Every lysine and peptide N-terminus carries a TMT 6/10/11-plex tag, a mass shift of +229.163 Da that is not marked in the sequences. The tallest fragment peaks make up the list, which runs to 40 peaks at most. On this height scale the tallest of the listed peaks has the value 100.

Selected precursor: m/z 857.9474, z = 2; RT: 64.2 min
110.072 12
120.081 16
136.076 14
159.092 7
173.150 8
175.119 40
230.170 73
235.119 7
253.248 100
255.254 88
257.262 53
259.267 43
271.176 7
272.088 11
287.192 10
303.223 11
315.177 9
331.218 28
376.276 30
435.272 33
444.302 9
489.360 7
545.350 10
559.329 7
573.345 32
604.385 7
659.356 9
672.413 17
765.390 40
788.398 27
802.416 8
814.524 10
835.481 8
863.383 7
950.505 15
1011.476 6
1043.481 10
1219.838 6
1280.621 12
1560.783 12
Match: TLEVYDGTGDFLR 0.99
Mods: only the fixed ones
Molecular formula: C74[13C]4H120N17[15N]O25
Intensity explained: 45%
Species: Pisum sativum
Measured neutral mass: 1713.880 Da
Peak annotations: F immonium (120.08) | Y immonium (136.08) | y1 (175.12) | cleaved tag (230.17) | y2-17 (271.18) | a1 (303.22) | b1 (331.22) | y3 (435.27) | b2 (444.30) | a3 (545.35) | b3 (573.35) | b4 (672.41) | y7 (765.39) | b5 (835.48) | y8-17 (863.38) | b6 (950.51) | y9 (1043.48) | b10 (1280.62)

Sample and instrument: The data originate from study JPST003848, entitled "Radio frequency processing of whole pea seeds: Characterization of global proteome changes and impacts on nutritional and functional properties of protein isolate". The specimen is from Lathyrus oleraceus subsp. oleraceus. Sample conditions: material: seed protein isolate. Protease used: trypsin. Data were collected on Q Exactive.